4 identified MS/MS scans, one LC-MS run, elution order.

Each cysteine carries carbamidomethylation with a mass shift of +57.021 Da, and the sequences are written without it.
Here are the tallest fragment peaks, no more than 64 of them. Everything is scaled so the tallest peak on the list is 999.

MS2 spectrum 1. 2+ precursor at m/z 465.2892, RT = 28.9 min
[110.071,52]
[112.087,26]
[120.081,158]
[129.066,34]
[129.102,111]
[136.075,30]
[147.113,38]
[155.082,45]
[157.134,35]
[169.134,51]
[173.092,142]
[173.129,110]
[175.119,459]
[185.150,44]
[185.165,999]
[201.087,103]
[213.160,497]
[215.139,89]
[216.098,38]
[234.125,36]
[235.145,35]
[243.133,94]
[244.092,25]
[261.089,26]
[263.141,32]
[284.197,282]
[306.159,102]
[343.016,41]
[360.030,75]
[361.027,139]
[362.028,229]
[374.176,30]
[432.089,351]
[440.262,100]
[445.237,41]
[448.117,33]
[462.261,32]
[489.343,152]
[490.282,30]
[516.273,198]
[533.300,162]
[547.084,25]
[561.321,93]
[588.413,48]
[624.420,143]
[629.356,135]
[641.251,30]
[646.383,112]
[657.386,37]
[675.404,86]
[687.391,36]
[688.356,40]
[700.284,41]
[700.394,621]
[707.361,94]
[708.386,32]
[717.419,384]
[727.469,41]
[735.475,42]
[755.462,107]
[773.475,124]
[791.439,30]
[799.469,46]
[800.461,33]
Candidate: LVALARMR
Estimated probability: 0.99
Modifications: none | Theoretical neutral mass: 928.5640 Da | Source protein: Isochorismatase domain-containing protein 2 (ISOC2, Q96AB3) | Neutral mass: 928.564 Da
Peak assignments: Imm-R-NH3 = 112.087, y1 = 175.119, a2 = 185.165, b2 = 213.160, b3 = 284.197, y2 = 306.159, y3-NH3 = 445.237, y3 = 462.261, y4-NH3 = 516.273, y4 = 533.300, b6 = 624.420, y5-NH3 = 629.356, y5 = 646.383, y6-NH3 = 700.394, y6 = 717.419, a7 = 727.469, b7 = 755.462, y7-NH3 = 799.469

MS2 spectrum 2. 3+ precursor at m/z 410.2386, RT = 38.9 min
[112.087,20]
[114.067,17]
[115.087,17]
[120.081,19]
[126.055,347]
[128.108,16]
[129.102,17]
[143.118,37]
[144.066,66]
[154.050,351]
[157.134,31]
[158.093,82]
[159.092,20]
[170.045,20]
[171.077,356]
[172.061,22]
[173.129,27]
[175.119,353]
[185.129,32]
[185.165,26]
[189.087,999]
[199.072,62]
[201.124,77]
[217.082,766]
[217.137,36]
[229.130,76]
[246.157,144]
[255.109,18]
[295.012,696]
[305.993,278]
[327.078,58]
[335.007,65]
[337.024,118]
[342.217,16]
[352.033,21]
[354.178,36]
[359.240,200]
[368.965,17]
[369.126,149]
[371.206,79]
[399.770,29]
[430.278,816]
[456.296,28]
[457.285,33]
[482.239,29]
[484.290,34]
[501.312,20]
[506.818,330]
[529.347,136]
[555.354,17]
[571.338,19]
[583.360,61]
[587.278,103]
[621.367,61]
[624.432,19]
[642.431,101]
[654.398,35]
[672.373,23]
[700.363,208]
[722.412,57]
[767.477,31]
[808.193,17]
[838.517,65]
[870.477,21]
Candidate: SQ[Deamidated]VDRLVALAR
Estimated probability: 0.99
Modifications: deamidation on Q2 | Theoretical neutral mass: 1227.6935 Da | Source protein: Isochorismatase domain-containing protein 2 (ISOC2, Q96AB3) | Neutral mass: 1227.694 Da
Peak assignments: Imm-R-NH3 = 112.087, int(AL-CO) = 157.134, y1-NH3 = 158.093, y1 = 175.119, int(AL) = 185.129, a2 = 189.087, b2-H2O = 199.072, b2 = 217.082, y2-NH3 = 229.130, y2 = 246.157, y3-NH3 = 342.217, y3 = 359.240, int(VDR) = 371.206, y7²⁺ = 399.770, y4 = 430.278, y8²⁺ = 457.285, int(VDRL) = 484.290, y9²⁺ = 506.818, y5 = 529.347, y10²⁺ = 571.338, b5 = 587.278, y6 = 642.431, a6 = 672.373, b6 = 700.363, b8 = 870.477

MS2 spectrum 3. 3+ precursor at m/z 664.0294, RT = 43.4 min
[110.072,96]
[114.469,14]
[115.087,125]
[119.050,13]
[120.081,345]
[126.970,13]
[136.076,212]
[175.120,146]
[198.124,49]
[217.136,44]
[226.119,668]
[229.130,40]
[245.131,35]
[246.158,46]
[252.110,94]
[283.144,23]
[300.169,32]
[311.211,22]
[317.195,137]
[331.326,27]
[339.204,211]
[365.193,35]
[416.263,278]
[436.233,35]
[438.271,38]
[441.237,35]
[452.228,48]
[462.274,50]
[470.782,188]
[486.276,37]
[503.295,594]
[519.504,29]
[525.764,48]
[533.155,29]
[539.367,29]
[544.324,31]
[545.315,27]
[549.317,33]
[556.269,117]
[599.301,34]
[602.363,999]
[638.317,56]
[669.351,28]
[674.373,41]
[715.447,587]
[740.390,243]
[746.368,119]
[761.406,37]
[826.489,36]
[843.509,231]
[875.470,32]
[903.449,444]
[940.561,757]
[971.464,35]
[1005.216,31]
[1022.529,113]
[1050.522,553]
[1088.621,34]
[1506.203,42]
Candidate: FRHN[Deamidated]IAYFPQIVSVAAR
Estimated probability: 0.99
Modifications: deamidation on N4 | Theoretical neutral mass: 1989.0585 Da | Source protein: Isochorismatase domain-containing protein 2 (ISOC2, Q96AB3) | Neutral mass: 1989.066 Da
Peak assignments: Imm-H = 110.072, Imm-F = 120.081, Imm-Y = 136.076, y1 = 175.120, int(PQ-CO) = 198.124, int(FP-CO) = 217.136, int(PQ) = 226.119, y2-NH3 = 229.130, int(FP) = 245.131, y2 = 246.158, y3-NH3 = 300.169, y3 = 317.195, int(PQI) = 339.204, y4 = 416.263, int(PQIV) = 438.271, b3 = 441.237, b7²⁺ = 452.228, y9-NH3²⁺ = 462.274, y9²⁺ = 470.782, int(FPQI) = 486.276, y5 = 503.295, b8²⁺ = 525.764, y10²⁺ = 544.324, b4 = 556.269, y6 = 602.363, b10²⁺ = 638.317, b5 = 669.351, y7 = 715.447, b6 = 740.390, y8-NH3 = 826.489, y8 = 843.509, b7 = 903.449, y9 = 940.561, a8 = 1022.529, b8 = 1050.522

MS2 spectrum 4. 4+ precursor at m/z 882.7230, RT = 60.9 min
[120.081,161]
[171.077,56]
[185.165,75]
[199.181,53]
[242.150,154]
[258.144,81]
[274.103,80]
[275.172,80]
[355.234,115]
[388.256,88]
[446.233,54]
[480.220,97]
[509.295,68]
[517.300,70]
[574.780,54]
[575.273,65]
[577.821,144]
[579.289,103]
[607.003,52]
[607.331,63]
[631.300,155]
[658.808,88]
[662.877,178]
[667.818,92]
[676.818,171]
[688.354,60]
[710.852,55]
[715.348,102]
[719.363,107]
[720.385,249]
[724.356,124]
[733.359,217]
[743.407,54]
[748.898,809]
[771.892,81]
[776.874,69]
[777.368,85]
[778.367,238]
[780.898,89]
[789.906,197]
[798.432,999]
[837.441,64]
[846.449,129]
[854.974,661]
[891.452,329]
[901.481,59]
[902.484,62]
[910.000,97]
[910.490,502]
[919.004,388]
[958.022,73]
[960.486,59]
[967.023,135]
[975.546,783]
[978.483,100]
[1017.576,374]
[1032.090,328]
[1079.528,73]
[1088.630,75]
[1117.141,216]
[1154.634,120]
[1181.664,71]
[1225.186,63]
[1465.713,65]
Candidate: MRQSGAFLSTSEGLILQLVGDAVHPQFKEIQK
Estimated probability: 0.99
Modifications: none | Theoretical neutral mass: 3526.8606 Da | Source protein: Isochorismatase domain-containing protein 2 (ISOC2, Q96AB3) | Neutral mass: 3526.863 Da
Peak assignments: Imm-F = 120.081, int(LQ) = 242.150, y2-NH3 = 258.144, int(SEG) = 274.103, y2 = 275.172, int(ILQ) = 355.234, y3 = 388.256, b8²⁺ = 446.233, y8²⁺ = 509.295, y4 = 517.300, b11-H2O²⁺ = 574.780, b11-NH3²⁺ = 575.273, y9²⁺ = 577.821, b6 = 631.300, y11²⁺ = 662.877, b13-H2O²⁺ = 667.818, b13²⁺ = 676.818, y12²⁺ = 720.385, b14-H2O²⁺ = 724.356, b14²⁺ = 733.359, int(PQFKEI) = 743.407, y13²⁺ = 748.898, b7 = 778.367, b15-H2O²⁺ = 780.898, b15²⁺ = 789.906, y14²⁺ = 798.432, b16-H2O²⁺ = 837.441, b16²⁺ = 846.449, y15²⁺ = 854.974, b8 = 891.452, y16-H2O²⁺ = 910.000, y16²⁺ = 919.004, b18²⁺ = 967.023, y17²⁺ = 975.546, b9 = 978.483, y8 = 1017.576, y18²⁺ = 1032.090, b10 = 1079.528, y19²⁺ = 1088.630, y20²⁺ = 1117.141, y9 = 1154.634, y21²⁺ = 1181.664, y22²⁺ = 1225.186, b14 = 1465.713

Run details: Organism: Homo sapiens. Proteins were cut into peptides with trypsin. The fragments were produced by HCD.